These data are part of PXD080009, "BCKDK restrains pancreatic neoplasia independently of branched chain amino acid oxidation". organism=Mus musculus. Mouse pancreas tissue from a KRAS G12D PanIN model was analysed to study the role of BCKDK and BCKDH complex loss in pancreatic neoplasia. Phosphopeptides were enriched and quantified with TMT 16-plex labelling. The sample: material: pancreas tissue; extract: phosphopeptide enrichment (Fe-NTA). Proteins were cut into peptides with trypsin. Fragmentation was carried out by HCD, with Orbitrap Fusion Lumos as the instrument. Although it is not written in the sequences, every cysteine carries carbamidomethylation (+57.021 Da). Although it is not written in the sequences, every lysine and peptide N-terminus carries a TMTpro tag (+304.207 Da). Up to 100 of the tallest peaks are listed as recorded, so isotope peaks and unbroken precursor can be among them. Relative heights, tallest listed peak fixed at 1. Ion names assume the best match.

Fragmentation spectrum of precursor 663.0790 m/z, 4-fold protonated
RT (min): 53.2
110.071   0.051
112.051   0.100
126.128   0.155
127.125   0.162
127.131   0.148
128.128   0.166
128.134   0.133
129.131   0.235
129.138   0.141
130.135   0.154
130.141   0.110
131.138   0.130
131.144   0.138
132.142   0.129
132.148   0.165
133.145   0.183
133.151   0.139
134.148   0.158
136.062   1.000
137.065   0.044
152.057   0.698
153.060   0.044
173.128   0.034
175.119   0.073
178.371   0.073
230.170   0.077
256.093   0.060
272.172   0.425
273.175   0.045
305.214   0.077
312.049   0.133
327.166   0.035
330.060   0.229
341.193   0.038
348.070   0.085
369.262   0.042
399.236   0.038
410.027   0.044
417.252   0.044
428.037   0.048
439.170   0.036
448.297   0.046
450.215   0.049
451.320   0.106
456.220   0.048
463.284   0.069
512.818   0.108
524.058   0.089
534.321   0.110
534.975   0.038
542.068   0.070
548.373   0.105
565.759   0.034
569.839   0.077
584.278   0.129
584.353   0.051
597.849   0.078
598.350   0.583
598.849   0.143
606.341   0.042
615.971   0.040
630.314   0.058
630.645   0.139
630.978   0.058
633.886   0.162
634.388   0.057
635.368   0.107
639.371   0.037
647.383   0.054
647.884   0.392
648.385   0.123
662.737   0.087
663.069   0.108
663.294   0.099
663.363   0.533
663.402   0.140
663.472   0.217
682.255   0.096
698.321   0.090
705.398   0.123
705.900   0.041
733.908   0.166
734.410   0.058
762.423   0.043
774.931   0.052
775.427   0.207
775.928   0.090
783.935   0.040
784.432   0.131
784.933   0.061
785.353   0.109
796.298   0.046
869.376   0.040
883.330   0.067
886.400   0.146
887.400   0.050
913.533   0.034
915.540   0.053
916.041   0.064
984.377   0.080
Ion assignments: 175.119 [y1 +R] | 272.172 [y2 +P] | 439.170 [y3 +S[Phospho]] | 682.255 [y6 +GAD] | 796.298 [y7 +N] | 883.330 [y8 +S] | 984.377 [y9 +T] | 369.262 [b1++ +K] | 448.297 [b3++ +GT] | 512.818 [b4++ +E] | 569.839 [b5++ +N] | 598.350 [b6++ +G] | 647.884 [b7++ +V] | 783.935 [b10++ +NGT] | 341.193 [y3-H3PO4] | 456.220 [y4-H3PO4] | 584.278 [y6-H3PO4] | 698.321 [y7-H3PO4] | 785.353 [y8-H3PO4] | 886.400 [y9-H3PO4] | 639.371 [b7-NH3++] | 774.931 [b10-H2O++] | 775.427 [b10-NH3++] | 305.214 [intact tag] | 126.128 [tag reporter] | 127.125 [tag reporter] | 127.131 [tag reporter] | 128.128 [tag reporter] | 128.134 [tag reporter] | 129.131 [tag reporter] | 129.138 [tag reporter] | 130.135 [tag reporter] | 130.141 [tag reporter] | 131.138 [tag reporter] | 131.144 [tag reporter] | 132.142 [tag reporter] | 132.148 [tag reporter] | 133.145 [tag reporter] | 133.151 [tag reporter] | 134.148 [tag reporter] | 273.175 [y2 isotope] | 598.849 [b6++ isotope] | 648.385 [b7++ isotope] | 775.928 [b10-NH3++ isotope] | 887.400 [y9-H3PO4 isotope]
Best match: KGTENGVNGTVTSNGADS[Phospho]PR
Certainty: 0.90
Modified residues: phosphorylation on S18 | Precursor error: -6.9 ppm | Bond coverage: 14 of 19 | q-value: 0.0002 | Protein match: Translocating chain-associated membrane protein 1 (Tram1, Q91V04) | Neutral mass: 2648.287 Da | Residues whose order the peaks leave open: G2-T3, N8-T10, G15-D17